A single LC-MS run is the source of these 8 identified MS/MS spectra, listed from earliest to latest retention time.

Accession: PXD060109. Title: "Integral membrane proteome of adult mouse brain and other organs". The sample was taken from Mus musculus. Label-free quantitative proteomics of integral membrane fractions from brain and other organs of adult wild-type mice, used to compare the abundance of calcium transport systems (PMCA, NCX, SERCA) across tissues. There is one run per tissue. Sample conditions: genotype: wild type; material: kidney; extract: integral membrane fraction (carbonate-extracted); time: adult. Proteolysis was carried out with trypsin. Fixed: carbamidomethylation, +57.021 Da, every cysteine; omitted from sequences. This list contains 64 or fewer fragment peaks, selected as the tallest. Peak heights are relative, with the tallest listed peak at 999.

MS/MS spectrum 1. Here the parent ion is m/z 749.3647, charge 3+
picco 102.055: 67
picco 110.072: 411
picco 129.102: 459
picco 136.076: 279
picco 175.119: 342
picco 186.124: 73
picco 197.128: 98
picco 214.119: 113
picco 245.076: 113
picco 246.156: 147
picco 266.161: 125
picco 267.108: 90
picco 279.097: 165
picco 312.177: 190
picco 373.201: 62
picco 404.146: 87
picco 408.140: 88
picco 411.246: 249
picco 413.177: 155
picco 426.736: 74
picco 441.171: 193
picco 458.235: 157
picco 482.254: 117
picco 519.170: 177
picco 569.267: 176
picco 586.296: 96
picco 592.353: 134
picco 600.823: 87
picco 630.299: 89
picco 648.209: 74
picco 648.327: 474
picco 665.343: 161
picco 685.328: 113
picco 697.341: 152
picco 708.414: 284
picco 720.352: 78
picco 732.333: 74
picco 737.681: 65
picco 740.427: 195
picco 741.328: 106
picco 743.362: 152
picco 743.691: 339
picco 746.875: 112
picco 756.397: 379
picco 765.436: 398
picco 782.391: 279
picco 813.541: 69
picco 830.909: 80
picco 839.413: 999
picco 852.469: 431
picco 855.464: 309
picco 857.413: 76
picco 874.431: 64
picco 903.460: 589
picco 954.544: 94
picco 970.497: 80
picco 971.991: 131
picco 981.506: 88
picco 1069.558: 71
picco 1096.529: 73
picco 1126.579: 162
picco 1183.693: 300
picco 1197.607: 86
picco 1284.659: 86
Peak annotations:
  175.12 y1+ +R
  373.20 y6++
  874.43 y7+ +E
  600.82 y10++ +NVL
  665.34 y11++ +E
  746.88 y12++ +Y
  782.39 y13++ +A
  839.41 y14++ +N
  903.46 y15++ +K
  971.99 y16++ +H
  648.33 y16+++
  720.35 y18+++ +SE
  441.17 b4+
  569.27 b5+ +K
  857.41 y7-NH3+
  970.50 y8-NH3+
  1069.56 y9-NH3+
  413.18 a4+
  743.36 precursor-H2O+++
  743.69 precursor-NH3+++
  102.06 imm. E
  110.07 imm. H
  136.08 imm. Y
Likeliest peptide: SSEHKNAYENVLEEEGRVR - 99%
Elemental formula: C93H148N30O35
Taxon: Mus musculus
Measured neutral mass: 2245.072 Da

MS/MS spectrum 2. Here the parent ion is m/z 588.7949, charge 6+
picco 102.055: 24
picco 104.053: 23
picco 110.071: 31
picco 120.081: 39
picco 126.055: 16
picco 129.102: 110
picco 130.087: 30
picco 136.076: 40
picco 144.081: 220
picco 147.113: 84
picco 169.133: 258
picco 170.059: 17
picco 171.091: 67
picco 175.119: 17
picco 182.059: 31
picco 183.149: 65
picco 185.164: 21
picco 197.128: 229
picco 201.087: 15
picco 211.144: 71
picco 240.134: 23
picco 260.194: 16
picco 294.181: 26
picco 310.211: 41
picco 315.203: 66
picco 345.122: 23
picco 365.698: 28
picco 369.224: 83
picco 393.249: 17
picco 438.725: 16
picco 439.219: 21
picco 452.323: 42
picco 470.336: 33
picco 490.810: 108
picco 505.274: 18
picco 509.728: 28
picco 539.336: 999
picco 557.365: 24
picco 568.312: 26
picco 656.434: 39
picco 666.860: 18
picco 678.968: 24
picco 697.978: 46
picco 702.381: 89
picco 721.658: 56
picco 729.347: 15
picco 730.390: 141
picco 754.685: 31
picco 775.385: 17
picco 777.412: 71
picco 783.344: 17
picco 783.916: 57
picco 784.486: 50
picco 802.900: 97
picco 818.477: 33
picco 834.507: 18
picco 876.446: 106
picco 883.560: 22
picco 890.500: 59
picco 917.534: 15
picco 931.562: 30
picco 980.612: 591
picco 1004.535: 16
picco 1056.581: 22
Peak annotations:
  147.11 y1+ +K
  315.20 y3+ +PA
  775.39 y7+
  783.34 y15++
  678.97 y19+++
  697.98 y20+++ +G
  721.66 y21+++ +A
  754.69 y22+++ +V
  452.32 b4+
  1056.58 b10+
  129.10 y1-H2O+
  130.09 y1-NH3+
  568.31 b11-H2O++
  102.06 imm. E
  104.05 imm. M
  110.07 imm. H
Likeliest peptide: KIPIVSSMAEPLVAGPDEKGETSAESEHDAHPAK - 90%
Elemental formula: C151H243N41O54S
Taxon: Mus musculus
Measured neutral mass: 3526.726 Da
Probable co-eluting peptide: VPPVQVSPLIK [z=2] - b2+ 197.13, y2+ 260.19, b3+ 294.18, b4+ 393.25, y4+ 470.34, y5+ 557.37, y6+ 656.43, y8+ 883.56, y9+ 980.61

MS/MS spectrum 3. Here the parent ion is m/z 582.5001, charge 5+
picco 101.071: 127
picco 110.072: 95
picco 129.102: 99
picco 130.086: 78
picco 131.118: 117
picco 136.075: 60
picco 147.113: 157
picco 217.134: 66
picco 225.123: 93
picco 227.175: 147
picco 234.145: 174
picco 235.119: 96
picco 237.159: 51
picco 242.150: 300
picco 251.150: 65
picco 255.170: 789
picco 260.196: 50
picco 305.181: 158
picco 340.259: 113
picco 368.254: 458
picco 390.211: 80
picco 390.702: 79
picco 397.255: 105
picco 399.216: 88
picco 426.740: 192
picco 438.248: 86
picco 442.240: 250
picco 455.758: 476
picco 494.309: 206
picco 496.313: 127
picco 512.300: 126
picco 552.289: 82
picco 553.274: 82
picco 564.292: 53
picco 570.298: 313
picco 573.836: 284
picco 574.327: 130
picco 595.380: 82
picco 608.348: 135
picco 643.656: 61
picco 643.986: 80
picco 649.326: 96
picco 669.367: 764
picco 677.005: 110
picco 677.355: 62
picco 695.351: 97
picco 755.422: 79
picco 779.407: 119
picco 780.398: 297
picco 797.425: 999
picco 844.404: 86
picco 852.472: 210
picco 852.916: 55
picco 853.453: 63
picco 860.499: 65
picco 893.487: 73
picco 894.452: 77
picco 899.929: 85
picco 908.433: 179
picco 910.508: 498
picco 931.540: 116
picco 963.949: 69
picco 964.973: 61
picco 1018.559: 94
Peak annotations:
  147.11 y1+ +K
  260.20 y2+ +L
  397.26 y3+ +H
  494.31 y4+ +P
  608.35 y5+ +N
  755.42 y6+ +F
  852.47 y7+ +P
  426.74 y7++
  242.15 b2+ +IQ
  964.97 b17++
  643.66 b17+++
  129.10 y1-H2O+
  130.09 y1-NH3+
  225.12 b2-NH3+
  101.07 imm. Q
  110.07 imm. H
  643.99 b17+++ isotope
Likeliest peptide: IQEETHHLVEAIREEGGQPFNPHLK - 90%
Elemental formula: C128H198N38O40
Taxon: Mus musculus
Measured neutral mass: 2907.464 Da

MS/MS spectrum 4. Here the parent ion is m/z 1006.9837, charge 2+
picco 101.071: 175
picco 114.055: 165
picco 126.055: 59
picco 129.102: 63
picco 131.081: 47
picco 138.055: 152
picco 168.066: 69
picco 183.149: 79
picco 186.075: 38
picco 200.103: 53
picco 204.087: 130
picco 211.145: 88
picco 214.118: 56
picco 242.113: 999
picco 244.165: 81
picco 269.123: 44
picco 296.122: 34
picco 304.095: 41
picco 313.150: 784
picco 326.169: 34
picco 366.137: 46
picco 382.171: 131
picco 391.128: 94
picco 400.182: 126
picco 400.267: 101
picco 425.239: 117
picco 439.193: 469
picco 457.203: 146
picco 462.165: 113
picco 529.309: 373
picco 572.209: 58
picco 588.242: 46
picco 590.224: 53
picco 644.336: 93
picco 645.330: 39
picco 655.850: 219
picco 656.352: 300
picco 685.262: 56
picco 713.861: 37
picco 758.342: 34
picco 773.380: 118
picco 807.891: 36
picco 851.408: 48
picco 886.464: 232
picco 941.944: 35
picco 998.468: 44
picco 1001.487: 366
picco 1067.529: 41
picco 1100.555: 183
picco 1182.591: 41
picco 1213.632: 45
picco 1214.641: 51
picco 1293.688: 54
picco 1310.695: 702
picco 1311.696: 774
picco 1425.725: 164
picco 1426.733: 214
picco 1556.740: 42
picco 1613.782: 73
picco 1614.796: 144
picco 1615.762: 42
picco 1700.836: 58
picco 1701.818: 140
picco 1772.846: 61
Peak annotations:
  244.17 y2+ +PK
  400.27 y3+ +R
  529.31 y4+ +E
  644.34 y5+ +D
  773.38 y6+ +E
  886.46 y7+ +I
  1001.49 y8+ +D
  1100.56 y9+ +V
  1213.63 y10+ +L
  1310.70 y11+ +P
  655.85 y11++
  1425.73 y12+ +D
  1613.78 y14+ +GM
  114.06 b1+ +[Acetyl]-A
  242.11 b2+ +Q
  313.15 b3+ +A
  400.18 b4+ +S
  457.20 b5+ +G
  588.24 b6+ +M
  129.10 y1-H2O+
  941.94 y17-NH3++
  296.12 b3-NH3+
  382.17 b4-H2O+
  439.19 b5-H2O+
  685.26 b7-H2O+
  214.12 a2+
  998.47 precursor-NH3++
  183.15 internal PL-CO
  200.10 internal QA
  211.15 internal PL
  304.10 internal GMD
  326.17 internal DPL
  391.13 internal SGMD
  425.24 internal DPLV
  101.07 imm. Q
  656.35 y11++ isotope
  1214.64 y10+ isotope
  1311.70 y11+ isotope
  1426.73 y12+ isotope
Likeliest peptide: [Acetyl]-AQASGMDPLVDIEDERPK - 99%
Elemental formula: C84H137N23O32S
Taxon: Mus musculus
Measured neutral mass: 2011.953 Da

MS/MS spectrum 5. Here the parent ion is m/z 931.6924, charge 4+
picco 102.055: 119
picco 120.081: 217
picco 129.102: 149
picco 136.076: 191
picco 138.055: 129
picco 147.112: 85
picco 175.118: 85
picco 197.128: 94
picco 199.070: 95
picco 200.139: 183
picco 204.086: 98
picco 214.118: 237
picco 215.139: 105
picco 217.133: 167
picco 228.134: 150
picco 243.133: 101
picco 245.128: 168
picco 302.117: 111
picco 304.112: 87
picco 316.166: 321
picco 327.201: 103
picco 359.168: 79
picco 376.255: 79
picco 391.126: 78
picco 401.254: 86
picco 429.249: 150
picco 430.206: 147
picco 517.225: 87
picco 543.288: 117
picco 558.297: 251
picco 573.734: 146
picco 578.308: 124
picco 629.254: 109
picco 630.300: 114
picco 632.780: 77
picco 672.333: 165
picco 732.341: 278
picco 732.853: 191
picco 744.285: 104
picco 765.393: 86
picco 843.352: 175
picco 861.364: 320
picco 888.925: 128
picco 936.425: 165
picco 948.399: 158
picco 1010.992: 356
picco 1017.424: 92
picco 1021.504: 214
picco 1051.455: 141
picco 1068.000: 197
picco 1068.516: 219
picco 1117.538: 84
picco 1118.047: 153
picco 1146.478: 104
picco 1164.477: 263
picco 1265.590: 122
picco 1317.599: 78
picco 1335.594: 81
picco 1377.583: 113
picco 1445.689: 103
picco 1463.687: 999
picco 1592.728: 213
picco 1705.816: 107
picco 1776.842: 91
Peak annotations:
  147.11 y1+ +K
  376.26 y3+ +TK
  578.31 y5+ +SD
  936.43 y8+ +NED
  1051.46 y9+ +D
  1265.59 y11+ +TL
  1463.69 y13+ +PT
  732.34 y13++
  1592.73 y14+ +E
  1705.82 y15+ +L
  1776.84 y16+ +A
  888.93 y16++
  1010.99 y18++ +PF
  1068.00 y19++ +N
  1117.54 y20++ +V
  243.13 b2+ +EL
  861.36 b7+
  948.40 b8+ +S
  1164.48 b10+ +SE
  1377.58 b12+ +VN
  129.10 y1-H2O+
  517.23 y9-H2O++
  1445.69 y13-H2O+
  629.25 b5-H2O+
  744.29 b6-H2O+
  843.35 b7-H2O+
  1017.42 b9-H2O+
  1146.48 b10-H2O+
  102.06 a1+
  215.14 a2+
  200.14 internal NI-CO
  214.12 internal VN
  217.13 internal PF-CO
  228.13 internal NI
  245.13 internal PF
  304.11 internal SSE
  316.17 internal PFA
  327.20 internal VNI
  359.17 internal NPF
  391.13 internal QM[Oxidation]D
  429.25 internal PFAL
  430.21 internal NPFA
  120.08 imm. F
  1118.05 y20++ isotope
Likeliest peptide: ELEQM[Oxidation]DVSSEVNIVNPFALEPTTLDNEDSDTKK - 99%
Elemental formula: C157H251N39O63S
Taxon: Mus musculus
Measured neutral mass: 3722.740 Da

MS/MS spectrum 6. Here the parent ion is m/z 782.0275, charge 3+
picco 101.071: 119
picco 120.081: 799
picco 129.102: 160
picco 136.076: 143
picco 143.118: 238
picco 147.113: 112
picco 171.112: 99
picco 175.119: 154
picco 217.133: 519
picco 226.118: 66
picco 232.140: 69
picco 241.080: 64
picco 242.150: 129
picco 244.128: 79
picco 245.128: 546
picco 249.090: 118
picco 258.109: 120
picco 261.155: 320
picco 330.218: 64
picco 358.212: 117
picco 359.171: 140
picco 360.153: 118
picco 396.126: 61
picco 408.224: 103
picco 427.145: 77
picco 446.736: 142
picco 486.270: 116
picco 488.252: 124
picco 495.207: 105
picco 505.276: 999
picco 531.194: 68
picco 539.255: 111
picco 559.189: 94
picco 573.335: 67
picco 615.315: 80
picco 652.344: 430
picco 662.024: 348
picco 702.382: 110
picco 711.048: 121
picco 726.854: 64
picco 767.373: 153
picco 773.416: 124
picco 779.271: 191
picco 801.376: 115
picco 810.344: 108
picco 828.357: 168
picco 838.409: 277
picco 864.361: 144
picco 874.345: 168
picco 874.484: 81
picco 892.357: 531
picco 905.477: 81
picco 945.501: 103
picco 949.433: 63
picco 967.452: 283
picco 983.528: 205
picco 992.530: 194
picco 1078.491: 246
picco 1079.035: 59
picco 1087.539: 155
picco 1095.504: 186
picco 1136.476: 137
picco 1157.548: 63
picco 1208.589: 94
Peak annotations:
  147.11 y1+ +K
  261.16 y2+ +N
  408.22 y3+ +F
  505.28 y4+ +P
  652.34 y5+ +F
  767.37 y6+ +D
  838.41 y7+ +A
  967.45 y8+ +E
  1095.50 y9+ +Q
  1208.59 y10+ +I
  726.85 y12++ +PF
  249.09 b2+ +TM[Oxidation]
  396.13 b3+ +M[Oxidation]
  559.19 b4+ +Y
  779.27 b6+ +YG
  892.36 b7+ +L
  1136.48 b9+ +PF
  129.10 y1-H2O+
  244.13 y2-NH3+
  488.25 y4-NH3+
  949.43 y8-H2O+
  1078.49 y9-NH3+
  539.26 y9-H2O++
  828.36 b7-CH4SO+
  874.35 b7-H2O+
  531.19 a4+
  864.36 a7+
  217.13 internal PF-CO
  242.15 internal IQ
  245.13 internal PF
  258.11 internal QE
  358.21 internal LPF
  359.17 internal PFN
  360.15 internal DFP
  486.27 internal PFIQ
  615.32 internal PFIQE
  101.07 imm. Q
  120.08 imm. F
  136.08 imm. Y
Likeliest peptide: TM[Oxidation]M[Oxidation]YYGLPFIQEADFPFNK - 99%
Elemental formula: C110H154N22O31S2
Taxon: Mus musculus
Measured neutral mass: 2343.061 Da
Probable co-eluting peptide: GLSDEELRQELQATAEEVLGR [z=3] - b2+ 171.11, y1+ 175.12, y2+ 232.14, y5+ 573.34, y6+ 702.38, y7+ 773.42, y9+ 945.50, b10+ 1157.55

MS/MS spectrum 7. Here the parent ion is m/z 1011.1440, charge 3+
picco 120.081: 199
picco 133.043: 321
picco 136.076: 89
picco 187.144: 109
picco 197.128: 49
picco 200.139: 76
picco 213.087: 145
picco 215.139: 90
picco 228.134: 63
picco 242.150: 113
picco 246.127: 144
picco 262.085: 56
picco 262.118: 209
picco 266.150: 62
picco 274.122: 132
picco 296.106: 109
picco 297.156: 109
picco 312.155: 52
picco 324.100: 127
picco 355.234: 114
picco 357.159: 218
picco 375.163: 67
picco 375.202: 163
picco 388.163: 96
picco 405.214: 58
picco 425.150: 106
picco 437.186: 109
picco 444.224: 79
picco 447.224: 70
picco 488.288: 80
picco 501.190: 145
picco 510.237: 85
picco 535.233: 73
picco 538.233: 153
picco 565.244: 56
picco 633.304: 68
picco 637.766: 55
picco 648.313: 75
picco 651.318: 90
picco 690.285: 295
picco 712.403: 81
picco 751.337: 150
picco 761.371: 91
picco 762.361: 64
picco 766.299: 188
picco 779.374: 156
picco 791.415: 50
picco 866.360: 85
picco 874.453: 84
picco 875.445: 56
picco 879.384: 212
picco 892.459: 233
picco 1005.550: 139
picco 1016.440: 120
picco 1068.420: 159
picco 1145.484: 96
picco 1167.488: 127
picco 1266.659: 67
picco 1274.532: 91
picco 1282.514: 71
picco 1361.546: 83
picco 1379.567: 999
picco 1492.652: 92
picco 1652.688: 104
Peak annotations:
  501.19 y4+
  751.34 y6+ +HI
  866.36 y7+ +D
  1068.42 y9+ +SD
  1167.49 y10+ +V
  1282.51 y11+ +D
  1379.57 y12+ +P
  690.29 y12++
  1492.65 y13+ +I
  1652.69 y14+ +C
  215.14 b2+ +LT
  375.16 b3+ +C
  538.23 b4+ +Y
  651.32 b5+ +L
  779.37 b6+ +Q
  892.46 b7+ +L
  1005.55 b8+ +L
  1266.66 b10+ +FN
  1361.55 y12-H2O+
  197.13 b2-H2O+
  357.16 b3-H2O+
  633.30 b5-H2O+
  761.37 b6-H2O+
  874.45 b7-H2O+
  875.45 b7-NH3+
  187.14 a2+
  510.24 a4+
  200.14 internal NI-CO
  213.09 internal PD
  228.13 internal NI
  242.15 internal LQ
  246.13 internal IC-CO
  262.09 internal TC
  262.12 internal FN
  274.12 internal IC
  296.11 internal CY-CO
  312.16 internal PDV
  324.10 internal CY
  355.23 internal LQL
  375.20 internal LFN
  388.16 internal NIC
  405.21 internal YLQ
  425.15 internal TCY
  437.19 internal CYL
  488.29 internal LLFN
  535.23 internal FNIC
  565.24 internal CYLQ
  120.08 imm. F
  133.04 imm. C(cam)
  136.08 imm. Y
Likeliest peptide: LTCYLQLLFNICIPDVSDDHIHEES - 99%
Elemental formula: C133H203N33O44S2
Taxon: Mus musculus
Measured neutral mass: 3030.410 Da

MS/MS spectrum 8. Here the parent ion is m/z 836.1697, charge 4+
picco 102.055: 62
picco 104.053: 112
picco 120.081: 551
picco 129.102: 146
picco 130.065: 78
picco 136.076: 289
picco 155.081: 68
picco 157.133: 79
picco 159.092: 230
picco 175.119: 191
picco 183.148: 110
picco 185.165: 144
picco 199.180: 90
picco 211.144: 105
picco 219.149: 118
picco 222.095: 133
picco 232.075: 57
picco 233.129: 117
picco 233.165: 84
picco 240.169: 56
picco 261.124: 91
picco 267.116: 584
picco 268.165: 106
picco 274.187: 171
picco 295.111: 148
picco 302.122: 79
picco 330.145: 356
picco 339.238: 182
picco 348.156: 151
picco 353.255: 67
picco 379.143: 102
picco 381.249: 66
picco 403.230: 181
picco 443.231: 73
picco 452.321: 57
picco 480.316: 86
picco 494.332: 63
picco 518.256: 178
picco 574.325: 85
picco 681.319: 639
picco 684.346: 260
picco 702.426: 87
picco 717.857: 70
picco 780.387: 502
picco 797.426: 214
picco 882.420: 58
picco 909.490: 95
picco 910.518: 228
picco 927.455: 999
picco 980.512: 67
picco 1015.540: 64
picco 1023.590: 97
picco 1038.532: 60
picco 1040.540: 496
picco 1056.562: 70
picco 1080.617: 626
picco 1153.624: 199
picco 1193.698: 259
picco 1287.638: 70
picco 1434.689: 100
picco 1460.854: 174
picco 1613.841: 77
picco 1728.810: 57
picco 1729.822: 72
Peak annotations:
  175.12 y1+ +R
  274.19 y2+ +V
  403.23 y3+ +E
  518.26 y4+ +D
  681.32 y5+ +Y
  780.39 y6+ +V
  927.46 y7+ +F
  1040.54 y8+ +I
  1153.62 y9+ +L
  1613.84 y13+
  295.11 b2+ +MY
  1728.81 b13+
  267.12 a2+
  183.15 internal PL-CO
  211.14 internal PL
  232.08 internal CA
  233.13 internal YP-CO
  261.12 internal YP
  330.15 internal PYS-H2O
  339.24 internal PLK
  348.16 internal PYS
  379.14 internal FCA
  574.33 internal PYSLL
  102.06 imm. E
  104.05 imm. M
  120.08 imm. F
  136.08 imm. Y
  159.09 imm. W
  1729.82 b13+ isotope
Likeliest peptide: MYPLKPTWWFCAFPYSLLIFVYDEVR - 90%
Elemental formula: C166H229N33O37S2
Taxon: Mus musculus
Measured neutral mass: 3340.650 Da
Probable co-eluting peptide: IVGPIIGLLLGSFFAR [z=2] - b5+ 480.32, y6+ 684.35, y7+ 797.43, y8+ 910.52, y10+ 1080.62, y11+ 1193.70, y14+ 1460.85